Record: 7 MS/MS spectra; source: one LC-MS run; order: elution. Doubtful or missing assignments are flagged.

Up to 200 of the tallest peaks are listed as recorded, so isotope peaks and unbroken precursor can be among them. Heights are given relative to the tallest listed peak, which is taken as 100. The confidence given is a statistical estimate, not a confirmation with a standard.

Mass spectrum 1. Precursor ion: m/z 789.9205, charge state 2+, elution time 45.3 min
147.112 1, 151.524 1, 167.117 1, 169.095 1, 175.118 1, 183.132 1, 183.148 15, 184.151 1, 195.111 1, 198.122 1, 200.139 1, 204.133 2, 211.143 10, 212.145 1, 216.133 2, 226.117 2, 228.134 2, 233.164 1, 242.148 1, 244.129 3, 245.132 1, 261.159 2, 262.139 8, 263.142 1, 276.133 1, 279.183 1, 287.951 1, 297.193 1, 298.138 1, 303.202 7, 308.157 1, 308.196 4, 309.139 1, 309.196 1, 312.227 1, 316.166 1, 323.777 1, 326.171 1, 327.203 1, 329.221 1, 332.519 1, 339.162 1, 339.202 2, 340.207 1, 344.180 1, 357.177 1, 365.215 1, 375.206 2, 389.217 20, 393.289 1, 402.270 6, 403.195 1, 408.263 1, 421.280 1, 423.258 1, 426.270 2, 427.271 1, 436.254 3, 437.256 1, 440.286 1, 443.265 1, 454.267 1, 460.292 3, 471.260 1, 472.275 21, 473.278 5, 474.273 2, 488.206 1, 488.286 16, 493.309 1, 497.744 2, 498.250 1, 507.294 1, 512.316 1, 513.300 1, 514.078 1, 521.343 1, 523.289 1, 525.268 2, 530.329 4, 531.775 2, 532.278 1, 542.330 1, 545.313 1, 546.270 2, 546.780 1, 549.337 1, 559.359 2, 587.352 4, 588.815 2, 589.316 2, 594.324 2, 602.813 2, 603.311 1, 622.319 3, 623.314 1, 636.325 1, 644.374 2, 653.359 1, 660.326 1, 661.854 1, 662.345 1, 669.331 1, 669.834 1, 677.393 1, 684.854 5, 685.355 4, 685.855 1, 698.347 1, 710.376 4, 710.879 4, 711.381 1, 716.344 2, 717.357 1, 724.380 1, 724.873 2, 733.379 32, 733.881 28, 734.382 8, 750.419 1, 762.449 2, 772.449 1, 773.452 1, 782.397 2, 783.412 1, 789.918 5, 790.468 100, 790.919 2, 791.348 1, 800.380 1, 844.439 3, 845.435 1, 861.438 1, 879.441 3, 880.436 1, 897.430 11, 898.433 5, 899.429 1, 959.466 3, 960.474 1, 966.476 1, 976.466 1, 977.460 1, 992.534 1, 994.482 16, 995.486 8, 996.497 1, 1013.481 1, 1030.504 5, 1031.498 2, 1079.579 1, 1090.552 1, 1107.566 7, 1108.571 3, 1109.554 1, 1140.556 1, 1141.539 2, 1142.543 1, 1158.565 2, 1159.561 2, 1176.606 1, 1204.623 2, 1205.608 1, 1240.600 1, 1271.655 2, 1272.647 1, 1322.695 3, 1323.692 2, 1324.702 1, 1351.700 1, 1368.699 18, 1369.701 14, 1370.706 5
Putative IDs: {"IPPLQADKEDPIS(fo)K": "90%"}
Fragment matches: 147.112: y1, 167.117: int. PP-CO, 183.148: a2, 184.151: a2 iso1, 195.111: int. PP, 211.143: b2, 212.145: b2 iso1, 242.148: int. LQ, 244.129: y2-H2O, 245.132: y2-H2O iso1, 262.139: y2, 263.142: y2 iso1, 308.196: b3, 309.196: b3 iso1, 326.171: int. DPI, 339.202: int. PLQ, 340.207: int. PLQ iso1, 421.280: b4, 436.254: int. PPLQ, 437.256: int. PPLQ iso1, 454.267: y4-H2O, 472.275: y4, 473.278: y4 iso1, 507.294: int. PPLQA, 521.343: a5, 525.268: int. PLQAD, 549.337: b5, 602.813: b11++, 603.311: b11++ iso1, 622.319: int. PPLQAD, 636.325: y11++, 653.359: int. PLQADK, 684.854: y12++, 685.355: y12++ iso1, 685.855: y12++ iso2, 716.344: y6, 724.380: y13-H2O++, 733.379: y13++, 733.881: y13++ iso1, 734.382: y13++ iso2, 789.918: prec++, 844.439: y7, 845.435: y7 iso1, 959.466: y8, 960.474: y8 iso1, 992.534: b9, 1013.481: y9-NH3, 1030.504: y9, 1031.498: y9 iso1, 1107.566: b10, 1108.571: b10 iso1, 1140.556: y10-H2O, 1141.539: y10-NH3, 1142.543: y10-NH3 iso1, 1158.565: y10, 1159.561: y10 iso1, 1204.623: b11, 1271.655: y11, 1272.647: y11 iso1, 1368.699: y12, 1369.701: y12 iso1, 1370.706: y12 iso2

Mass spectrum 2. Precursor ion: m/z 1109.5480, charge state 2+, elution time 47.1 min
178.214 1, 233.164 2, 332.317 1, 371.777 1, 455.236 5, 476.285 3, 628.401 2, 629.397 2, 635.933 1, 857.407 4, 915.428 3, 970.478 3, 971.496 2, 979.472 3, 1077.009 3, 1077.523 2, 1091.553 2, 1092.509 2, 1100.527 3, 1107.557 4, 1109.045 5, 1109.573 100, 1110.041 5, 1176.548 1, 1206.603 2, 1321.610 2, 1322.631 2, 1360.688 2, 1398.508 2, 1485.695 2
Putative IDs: {"FLKQDTYDVHLSLSDHGNK with an M+1 precursor": "90%"}
Fragment matches: 233.164: a2, 455.236: y4, 857.407: y8, 970.478: y9, 1100.527: prec-NH3++, 1107.557: y10, 1109.045: prec++, 1206.603: y11, 1360.688: b11

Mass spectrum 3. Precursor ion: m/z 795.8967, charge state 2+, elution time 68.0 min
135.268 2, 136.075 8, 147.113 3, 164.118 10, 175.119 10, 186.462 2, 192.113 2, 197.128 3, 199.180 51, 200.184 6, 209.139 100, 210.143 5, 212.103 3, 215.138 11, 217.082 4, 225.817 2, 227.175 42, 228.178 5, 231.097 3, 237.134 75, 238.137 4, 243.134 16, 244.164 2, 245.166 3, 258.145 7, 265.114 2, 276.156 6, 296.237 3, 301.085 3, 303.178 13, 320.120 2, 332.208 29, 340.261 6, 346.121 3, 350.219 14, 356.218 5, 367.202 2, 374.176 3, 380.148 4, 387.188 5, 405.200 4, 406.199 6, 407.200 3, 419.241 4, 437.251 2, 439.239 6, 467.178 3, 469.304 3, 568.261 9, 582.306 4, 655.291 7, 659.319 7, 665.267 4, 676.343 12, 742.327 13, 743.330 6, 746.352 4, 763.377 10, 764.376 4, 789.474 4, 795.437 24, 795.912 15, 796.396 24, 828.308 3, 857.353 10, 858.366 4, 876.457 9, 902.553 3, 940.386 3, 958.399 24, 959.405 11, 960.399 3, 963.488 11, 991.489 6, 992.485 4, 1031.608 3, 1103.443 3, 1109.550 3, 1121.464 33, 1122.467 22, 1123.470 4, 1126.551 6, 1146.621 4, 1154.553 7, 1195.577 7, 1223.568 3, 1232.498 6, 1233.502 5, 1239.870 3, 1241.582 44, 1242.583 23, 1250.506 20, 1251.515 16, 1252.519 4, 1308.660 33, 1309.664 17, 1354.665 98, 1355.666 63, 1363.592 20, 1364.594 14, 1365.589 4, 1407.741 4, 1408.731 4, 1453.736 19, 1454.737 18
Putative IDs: {"HVISYS(fo)LSPFEQR": "90%"}
Fragment matches: 136.075: imm. Y, 175.119: y1, 209.139: a2, 210.143: a2 iso1, 237.134: b2, 238.137: b2 iso1, 303.178: y2, 332.208: b3-H2O, 350.219: b3, 419.241: b4-H2O, 437.251: b4, 582.306: b5-H2O, 659.319: y5-NH3, 676.343: y5, 746.352: y6-NH3, 763.377: y6, 764.376: y6 iso1, 876.457: y7, 991.489: y8, 992.485: y8 iso1, 1154.553: y9, 1223.568: y10-H2O, 1241.582: y10, 1242.583: y10 iso1, 1354.665: y11, 1355.666: y11 iso1, 1453.736: y12, 1454.737: y12 iso1

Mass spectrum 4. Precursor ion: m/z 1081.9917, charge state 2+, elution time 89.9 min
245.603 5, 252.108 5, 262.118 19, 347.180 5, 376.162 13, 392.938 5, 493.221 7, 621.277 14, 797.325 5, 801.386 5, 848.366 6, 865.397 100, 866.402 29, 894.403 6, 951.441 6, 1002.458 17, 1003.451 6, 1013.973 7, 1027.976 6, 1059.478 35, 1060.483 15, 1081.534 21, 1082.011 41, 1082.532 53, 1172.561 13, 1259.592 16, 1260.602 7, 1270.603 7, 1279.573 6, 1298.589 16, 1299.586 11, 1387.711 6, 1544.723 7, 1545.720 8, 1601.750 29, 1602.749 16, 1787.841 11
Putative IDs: {"FNNWGGS(fo)LSLGHPFGATGC(cam)R": "85%"}
Fragment matches: 262.118: b2, 376.162: b3, 493.221: y4, 621.277: y6, 801.386: y16++, 848.366: y8-NH3, 865.397: y8, 866.402: y8 iso1, 951.441: y18++, 1002.458: y9, 1059.478: y10, 1060.483: y10 iso1, 1172.561: y11, 1259.592: y12, 1260.602: y12 iso1, 1270.603: a12, 1298.589: b12, 1299.586: b12 iso1, 1544.723: y15, 1545.720: y15 iso1, 1601.750: y16, 1602.749: y16 iso1, 1787.841: y17

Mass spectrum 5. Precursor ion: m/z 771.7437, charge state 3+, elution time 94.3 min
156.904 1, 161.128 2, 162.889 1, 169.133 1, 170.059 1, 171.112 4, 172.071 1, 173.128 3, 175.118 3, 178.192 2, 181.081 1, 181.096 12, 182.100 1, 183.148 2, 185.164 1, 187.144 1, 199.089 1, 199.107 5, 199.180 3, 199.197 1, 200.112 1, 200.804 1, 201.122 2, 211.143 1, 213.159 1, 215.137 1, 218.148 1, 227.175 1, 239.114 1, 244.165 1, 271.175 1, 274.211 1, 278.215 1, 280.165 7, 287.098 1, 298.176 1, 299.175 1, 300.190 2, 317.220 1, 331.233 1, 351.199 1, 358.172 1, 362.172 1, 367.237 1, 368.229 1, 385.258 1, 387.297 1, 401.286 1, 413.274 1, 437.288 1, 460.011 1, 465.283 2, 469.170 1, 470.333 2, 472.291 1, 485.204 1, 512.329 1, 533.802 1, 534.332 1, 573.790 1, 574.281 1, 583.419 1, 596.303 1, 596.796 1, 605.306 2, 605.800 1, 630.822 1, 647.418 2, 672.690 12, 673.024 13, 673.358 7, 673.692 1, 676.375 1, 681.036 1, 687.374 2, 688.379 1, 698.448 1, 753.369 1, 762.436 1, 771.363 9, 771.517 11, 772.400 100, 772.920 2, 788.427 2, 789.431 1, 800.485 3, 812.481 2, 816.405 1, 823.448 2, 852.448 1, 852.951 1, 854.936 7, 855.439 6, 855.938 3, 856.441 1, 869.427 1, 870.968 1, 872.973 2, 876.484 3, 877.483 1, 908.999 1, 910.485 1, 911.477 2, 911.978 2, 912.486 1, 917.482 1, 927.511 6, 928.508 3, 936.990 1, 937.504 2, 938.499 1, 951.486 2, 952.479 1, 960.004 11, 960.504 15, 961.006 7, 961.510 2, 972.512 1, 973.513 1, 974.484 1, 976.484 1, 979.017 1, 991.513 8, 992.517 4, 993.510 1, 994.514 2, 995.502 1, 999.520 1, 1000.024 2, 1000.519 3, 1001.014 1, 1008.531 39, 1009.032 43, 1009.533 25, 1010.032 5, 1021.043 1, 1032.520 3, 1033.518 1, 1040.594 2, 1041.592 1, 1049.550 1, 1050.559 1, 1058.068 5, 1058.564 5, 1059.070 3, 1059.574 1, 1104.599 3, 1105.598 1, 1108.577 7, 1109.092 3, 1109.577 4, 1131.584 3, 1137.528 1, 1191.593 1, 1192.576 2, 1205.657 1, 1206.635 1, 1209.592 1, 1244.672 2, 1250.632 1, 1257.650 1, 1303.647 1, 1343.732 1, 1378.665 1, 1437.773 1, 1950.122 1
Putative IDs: {"PTVPPLPFREEVYTSSQPLR": "99%"}
Fragment matches: 171.112: a2, 173.128: int. TV-CO, 175.118: y1, 181.096: b2-H2O, 182.100: b2-H2O iso1, 183.148: int. PL-CO, 199.107: b2, 200.112: b2 iso1, 201.122: int. TV, 211.143: int. PL, 271.175: y2-NH3, 280.165: b3-H2O, 298.176: b3, 368.229: y3-NH3, 385.258: y3, 672.690: y17+++, 673.024: y17+++ iso1, 673.358: y17+++ iso2, 673.692: y17+++ iso3, 687.374: y6, 688.379: y6 iso1, 788.427: y7, 789.431: y7 iso1, 854.936: y14++, 855.439: y14++ iso1, 855.938: y14++ iso2, 856.441: y14++ iso3, 911.477: y15++, 911.978: y15++ iso1, 912.486: y15++ iso2, 951.486: y8, 960.004: y16++, 960.504: y16++ iso1, 961.006: y16++ iso2, 961.510: y16++ iso3, 999.520: y17-H2O++, 1000.024: y17-NH3++, 1000.519: y17-NH3++ iso1, 1001.014: y17-NH3++ iso2, 1008.531: y17++, 1009.032: y17++ iso1, 1009.533: y17++ iso2, 1010.032: y17++ iso3, 1049.550: y18-NH3++, 1050.559: y9, 1058.068: y18++, 1058.564: y18++ iso1, 1059.070: y18++ iso2, 1059.574: y18++ iso3, 1108.577: y19++

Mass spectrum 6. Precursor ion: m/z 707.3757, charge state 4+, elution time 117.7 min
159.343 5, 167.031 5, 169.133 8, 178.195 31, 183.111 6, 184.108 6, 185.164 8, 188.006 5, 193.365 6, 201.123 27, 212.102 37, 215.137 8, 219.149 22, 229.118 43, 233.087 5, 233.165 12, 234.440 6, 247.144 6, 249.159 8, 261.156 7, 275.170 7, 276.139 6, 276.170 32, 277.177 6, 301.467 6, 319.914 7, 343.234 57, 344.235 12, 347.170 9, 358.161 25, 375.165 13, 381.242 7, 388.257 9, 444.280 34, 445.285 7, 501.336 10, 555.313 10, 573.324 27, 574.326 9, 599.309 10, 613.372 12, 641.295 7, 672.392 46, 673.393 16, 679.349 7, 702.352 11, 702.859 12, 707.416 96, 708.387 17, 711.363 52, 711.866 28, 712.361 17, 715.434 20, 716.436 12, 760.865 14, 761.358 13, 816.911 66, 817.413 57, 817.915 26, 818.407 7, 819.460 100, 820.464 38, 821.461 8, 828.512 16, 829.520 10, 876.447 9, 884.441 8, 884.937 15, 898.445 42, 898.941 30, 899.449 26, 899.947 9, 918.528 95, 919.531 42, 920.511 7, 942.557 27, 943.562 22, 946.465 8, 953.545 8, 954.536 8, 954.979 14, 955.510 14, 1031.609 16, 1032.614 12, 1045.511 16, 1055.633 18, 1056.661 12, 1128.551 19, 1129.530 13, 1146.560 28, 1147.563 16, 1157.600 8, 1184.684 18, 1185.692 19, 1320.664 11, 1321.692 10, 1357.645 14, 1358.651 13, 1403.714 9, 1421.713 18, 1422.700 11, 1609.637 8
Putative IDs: {"FKPSYVH(cam)SFGLTPNYIVFVETPVK": "30%"}
Fragment matches: 184.108: int. PN-CO, 201.123: int. VE-CO, 212.102: int. PN, 215.137: int. LT, 219.149: int. VF-CO, 229.118: int. VE, 247.144: int. VF, 276.170: b2, 343.234: y3, 344.235: y3 iso1, 375.165: int. PNY, 444.280: y4, 445.285: y4 iso1, 555.313: y5-H2O, 573.324: y5, 574.326: y5 iso1, 672.392: y6, 673.393: y6 iso1, 702.352: b12-H2O++, 702.859: b12-H2O++ iso1, 711.363: b12++, 711.866: b12++ iso1, 816.911: b14++, 817.413: b14++ iso1, 817.915: b14++ iso2, 819.460: y7, 820.464: y7 iso1, 821.461: y7 iso2, 898.445: b15++, 898.941: b15++ iso1, 899.449: b15++ iso2, 899.947: b15++ iso3, 918.528: y8, 919.531: y8 iso1, 946.465: b16-NH3++, 954.979: b16++, 1031.609: y9, 1032.614: y9 iso1, 1320.664: b11, 1403.714: b12-H2O, 1421.713: b12

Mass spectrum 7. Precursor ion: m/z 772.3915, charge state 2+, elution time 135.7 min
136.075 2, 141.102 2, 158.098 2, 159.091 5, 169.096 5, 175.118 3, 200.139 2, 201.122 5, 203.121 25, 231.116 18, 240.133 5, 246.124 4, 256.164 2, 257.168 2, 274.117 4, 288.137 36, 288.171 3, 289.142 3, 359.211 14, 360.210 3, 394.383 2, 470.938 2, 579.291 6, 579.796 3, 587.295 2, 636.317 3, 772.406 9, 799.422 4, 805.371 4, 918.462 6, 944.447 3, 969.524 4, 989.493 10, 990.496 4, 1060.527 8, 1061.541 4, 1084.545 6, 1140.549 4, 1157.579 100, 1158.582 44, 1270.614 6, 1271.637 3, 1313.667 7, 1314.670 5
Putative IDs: {"MVGVPAALD(-h2o)MMLTGR": "60%", "MVGVPAALDMMLT(-h2o)GR": "20%"}
Positional isomers that this scan does not fully resolve.
Fragment matches, assuming the first: 141.102: int. PA-CO, 169.096: int. PA, 175.118: y1, 203.121: a2, 231.116: b2, 240.133: int. PAA, 256.164: int. VGV, 288.137: b3, 289.142: b3 iso1, 579.291: y11++, 579.796: y11++ iso1, 805.371: y7, 918.462: y8, 989.493: y9, 990.496: y9 iso1, 1060.527: y10, 1140.549: y11-NH3, 1157.579: y11, 1158.582: y11 iso1, 1313.667: y13, 1314.670: y13 iso1

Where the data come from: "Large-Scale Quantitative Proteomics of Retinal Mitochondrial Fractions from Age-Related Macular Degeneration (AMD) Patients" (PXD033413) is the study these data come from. Sample: Homo sapiens. Experimental condition: material: retinal pigment epithelium, organelle-enriched fraction; clinical group: early AMD (Minnesota Grading System stage 2). Peptides were produced with trypsin as the protease. Acquired on Orbitrap Fusion Lumos.